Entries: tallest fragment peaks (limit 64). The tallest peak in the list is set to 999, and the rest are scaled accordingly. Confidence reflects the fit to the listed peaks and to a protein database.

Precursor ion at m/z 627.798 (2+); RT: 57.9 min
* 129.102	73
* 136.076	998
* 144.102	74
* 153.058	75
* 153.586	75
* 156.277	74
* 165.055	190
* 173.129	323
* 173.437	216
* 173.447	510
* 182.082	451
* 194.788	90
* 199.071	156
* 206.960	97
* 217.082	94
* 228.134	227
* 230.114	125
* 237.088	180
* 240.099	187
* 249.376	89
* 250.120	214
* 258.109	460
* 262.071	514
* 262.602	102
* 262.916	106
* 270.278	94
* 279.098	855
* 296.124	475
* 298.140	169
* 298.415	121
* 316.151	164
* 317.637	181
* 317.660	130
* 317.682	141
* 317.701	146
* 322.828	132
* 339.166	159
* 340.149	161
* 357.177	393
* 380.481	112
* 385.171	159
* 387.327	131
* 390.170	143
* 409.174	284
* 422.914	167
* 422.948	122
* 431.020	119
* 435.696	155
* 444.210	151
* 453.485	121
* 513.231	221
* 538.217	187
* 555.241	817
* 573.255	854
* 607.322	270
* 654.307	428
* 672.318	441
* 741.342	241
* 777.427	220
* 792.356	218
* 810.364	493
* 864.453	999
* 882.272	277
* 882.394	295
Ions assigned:
| m/z | ion |
|---|---|
| 182.082 | y1+ |
| 296.124 | y2+ |
| 258.109 | b2+ |
| 357.177 | b3+ |
| 444.210 | b4+ |
| 573.255 | b5+ |
| 672.318 | b6+ |
| 279.098 | y2-NH3+ |
| 240.099 | b2-H2O+ |
| 339.166 | b3-H2O+ |
| 340.149 | b3-NH3+ |
| 555.241 | b5-H2O+ |
| 654.307 | b6-H2O+ |
| 741.342 | b7-H2O+ |
| 230.114 | a2+ |
| 199.071 | int SE-H2O |
| 217.082 | int SE |
| 228.134 | int LN |
| 298.140 | int EVS-H2O |
| 316.151 | int EVS |
| 136.076 | imm(Y) |
Match: QEVSEVSSLNY
How sure: confident, 99%
Modifications: none | Formula: C53H83N13O22 | Calculated monoisotopic mass: 1253.5776 Da | Share of listed intensity explained: 48% | Cleavages seen: 7 of 10 | Protein match: Zinc finger protein Rlf (RLF, Q13129) | Organism: Homo sapiens | Neutral mass: 1253.581 Da

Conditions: In terms of species, the sample is from Homo sapiens. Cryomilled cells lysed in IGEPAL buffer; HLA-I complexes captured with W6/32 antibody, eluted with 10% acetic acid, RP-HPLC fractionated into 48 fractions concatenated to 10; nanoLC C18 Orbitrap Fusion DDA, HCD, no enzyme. A protease was not used on the sample before the peptides were measured. Spectrometer: Orbitrap Fusion.